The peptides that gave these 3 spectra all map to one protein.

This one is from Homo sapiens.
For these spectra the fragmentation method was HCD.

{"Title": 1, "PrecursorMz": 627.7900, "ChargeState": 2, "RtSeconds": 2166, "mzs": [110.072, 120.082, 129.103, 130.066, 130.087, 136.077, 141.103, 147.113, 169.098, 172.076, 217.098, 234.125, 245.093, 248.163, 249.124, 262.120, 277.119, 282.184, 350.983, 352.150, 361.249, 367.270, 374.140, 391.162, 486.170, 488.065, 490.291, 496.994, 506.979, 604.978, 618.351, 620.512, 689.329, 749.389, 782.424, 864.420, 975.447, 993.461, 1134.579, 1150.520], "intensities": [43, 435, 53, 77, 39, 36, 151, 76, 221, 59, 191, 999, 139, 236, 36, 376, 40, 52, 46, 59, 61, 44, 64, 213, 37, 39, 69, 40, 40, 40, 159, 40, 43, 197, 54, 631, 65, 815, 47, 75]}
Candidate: NFEDMQEITK (secure, 99%)
Peak identities:
| m/z | ion |
|---|---|
| 120.08 | Imm-F |
| 129.10 | y1-H2O |
| 130.09 | y1-NH3 |
| 147.11 | y1 |
| 234.13 | a2 |
| 245.09 | b2-NH3 |
| 248.16 | y2 |
| 249.12 | internal FE-CO |
| 262.12 | b2 |
| 277.12 | internal FE |
| 361.25 | y3 |
| 374.14 | b3-NH3 |
| 391.16 | b3 |
| 490.29 | y4 |
| 618.35 | y5 |
| 749.39 | y6 |
| 864.42 | y7 |
| 975.45 | y8-H2O |
| 993.46 | y8 |

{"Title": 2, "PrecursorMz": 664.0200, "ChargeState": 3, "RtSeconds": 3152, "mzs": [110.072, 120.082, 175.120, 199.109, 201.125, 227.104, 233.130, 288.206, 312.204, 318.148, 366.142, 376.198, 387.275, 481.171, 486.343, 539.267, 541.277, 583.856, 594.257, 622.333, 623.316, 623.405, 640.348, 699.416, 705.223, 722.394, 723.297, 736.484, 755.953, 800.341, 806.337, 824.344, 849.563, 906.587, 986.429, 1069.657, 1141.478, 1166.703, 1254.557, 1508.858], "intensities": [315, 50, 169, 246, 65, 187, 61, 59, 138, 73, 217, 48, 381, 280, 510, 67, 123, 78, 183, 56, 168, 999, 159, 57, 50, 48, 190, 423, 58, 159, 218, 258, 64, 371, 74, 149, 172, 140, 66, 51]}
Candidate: [+42.0106]-GEHDIETPYGLLHVVIR (secure, 99%)
Peak identities:
| m/z | ion |
|---|---|
| 110.07 | Imm-H |
| 175.12 | y1 |
| 199.11 | internal TP |
| 288.21 | y2 |
| 312.20 | y5²⁺ |
| 318.15 | internal PYG |
| 366.14 | b3 |
| 387.28 | y3 |
| 481.17 | b4 |
| 486.34 | y4 |
| 583.86 | y10²⁺ |
| 594.26 | b5 |
| 623.41 | y5 |
| 723.30 | b6 |
| 736.48 | y6 |
| 806.34 | b7-H2O |
| 824.34 | b7 |
| 849.56 | y7 |
| 906.59 | y8 |
| 1069.66 | y9 |
| 1141.48 | b10 |
| 1166.70 | y10 |
| 1254.56 | b11 |

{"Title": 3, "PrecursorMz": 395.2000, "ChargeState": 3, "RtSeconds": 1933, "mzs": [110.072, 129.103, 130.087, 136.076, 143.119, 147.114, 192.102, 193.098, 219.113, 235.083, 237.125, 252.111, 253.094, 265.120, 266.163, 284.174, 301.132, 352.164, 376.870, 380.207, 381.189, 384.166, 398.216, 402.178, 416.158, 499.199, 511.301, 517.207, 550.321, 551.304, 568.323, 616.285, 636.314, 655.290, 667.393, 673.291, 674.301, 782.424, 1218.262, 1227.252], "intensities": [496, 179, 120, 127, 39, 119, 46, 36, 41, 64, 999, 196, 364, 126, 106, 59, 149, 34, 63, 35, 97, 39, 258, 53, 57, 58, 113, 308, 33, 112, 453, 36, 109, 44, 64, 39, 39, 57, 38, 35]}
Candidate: TYHDVGLNHK (probable, 90%)
Peak identities:
| m/z | ion |
|---|---|
| 110.07 | Imm-H |
| 129.10 | y1-H2O |
| 130.09 | y1-NH3 |
| 136.08 | Imm-Y |
| 147.11 | y1 |
| 237.13 | a2 |
| 252.11 | internal NH |
| 253.09 | internal HD |
| 265.12 | b2 |
| 266.16 | y2-H2O |
| 284.17 | y2 |
| 301.13 | internal YH |
| 352.16 | internal HDV |
| 380.21 | y3-H2O |
| 381.19 | y3-NH3 |
| 384.17 | b3-H2O |
| 398.22 | y3 |
| 402.18 | b3 |
| 416.16 | internal YHD |
| 499.20 | b4-H2O |
| 511.30 | y4 |
| 517.21 | b4 |
| 568.32 | y5 |
| 655.29 | b6-H2O |
| 667.39 | y6 |
| 673.29 | b6 |
| 782.42 | y7 |

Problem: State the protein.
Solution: Protein NDRG4 (NDRG4, Q9ULP0).

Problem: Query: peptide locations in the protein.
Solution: GEHDIETPYGLLHVVIR (7-23), TYHDVGLNHK (35-44), NFEDMQEITK (52-61).

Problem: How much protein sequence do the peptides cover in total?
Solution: 11% of the sequence (37 out of 352 residues).